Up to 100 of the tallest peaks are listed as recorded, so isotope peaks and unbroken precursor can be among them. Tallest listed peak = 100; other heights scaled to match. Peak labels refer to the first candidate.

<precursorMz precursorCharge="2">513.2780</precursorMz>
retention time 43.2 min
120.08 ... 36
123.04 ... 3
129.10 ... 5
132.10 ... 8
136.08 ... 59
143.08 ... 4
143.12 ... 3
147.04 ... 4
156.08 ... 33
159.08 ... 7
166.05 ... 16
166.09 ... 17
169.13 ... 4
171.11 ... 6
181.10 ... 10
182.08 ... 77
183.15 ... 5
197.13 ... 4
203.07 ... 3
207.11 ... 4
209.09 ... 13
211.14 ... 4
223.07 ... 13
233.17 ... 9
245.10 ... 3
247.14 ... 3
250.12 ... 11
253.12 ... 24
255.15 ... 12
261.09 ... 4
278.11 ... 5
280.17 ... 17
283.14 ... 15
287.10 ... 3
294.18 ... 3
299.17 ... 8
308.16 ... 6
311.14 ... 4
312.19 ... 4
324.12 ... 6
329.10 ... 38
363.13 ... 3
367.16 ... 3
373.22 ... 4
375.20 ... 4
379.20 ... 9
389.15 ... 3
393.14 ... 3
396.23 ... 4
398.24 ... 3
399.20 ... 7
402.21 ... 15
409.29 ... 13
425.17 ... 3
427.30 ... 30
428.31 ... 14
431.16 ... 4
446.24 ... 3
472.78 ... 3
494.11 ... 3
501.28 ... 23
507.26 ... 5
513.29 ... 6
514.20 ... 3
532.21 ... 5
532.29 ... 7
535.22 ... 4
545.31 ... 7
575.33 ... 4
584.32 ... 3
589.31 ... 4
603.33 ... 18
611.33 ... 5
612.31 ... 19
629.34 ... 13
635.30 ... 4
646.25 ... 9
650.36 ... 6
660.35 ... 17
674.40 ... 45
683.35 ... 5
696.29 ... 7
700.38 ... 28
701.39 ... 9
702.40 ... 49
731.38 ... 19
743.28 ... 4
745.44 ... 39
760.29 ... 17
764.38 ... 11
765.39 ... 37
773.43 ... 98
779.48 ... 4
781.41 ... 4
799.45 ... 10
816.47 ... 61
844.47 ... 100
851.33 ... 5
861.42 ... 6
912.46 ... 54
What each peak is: [(182.08, "y1 +Y"), (253.12, "y2 +A"), (650.36, "y6"), (765.39, "y7 +D"), (912.46, "y8 +F"), (532.29, "b4"), (603.33, "b5 +A"), (702.40, "b6 +V"), (773.43, "b7 +A"), (844.47, "b8 +A"), (233.17, "a2"), (575.33, "a5"), (674.40, "a6"), (745.44, "a7"), (816.47, "a8"), (136.08, "imm Y")]
Top candidate: IFDRAVAAY
Match probability: 99%
Could also be: nothing close
Formula: C48H72N12O13; Theoretical neutral mass: 1024.5342 Da; Mass error: +7.1 ppm; Share of listed intensity explained: 48%; Bond coverage: 8 of 8; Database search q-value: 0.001; Neutral mass: 1024.541 Da; Residues whose order the peaks leave open: none

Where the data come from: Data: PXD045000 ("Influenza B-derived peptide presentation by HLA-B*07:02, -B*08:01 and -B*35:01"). Source species: Homo sapiens. The sample: strain: C1R.B*35:01; material: B-lymphoblastoid cells; genotype: transfected with HLA-B*35:01; treatment: uninfected; extract: HLA class I peptides immunopurified with W6/32 antibody; fraction: pool 6. No enzymatic digestion preceded the measurement of these peptides. Instrument = Q Exactive.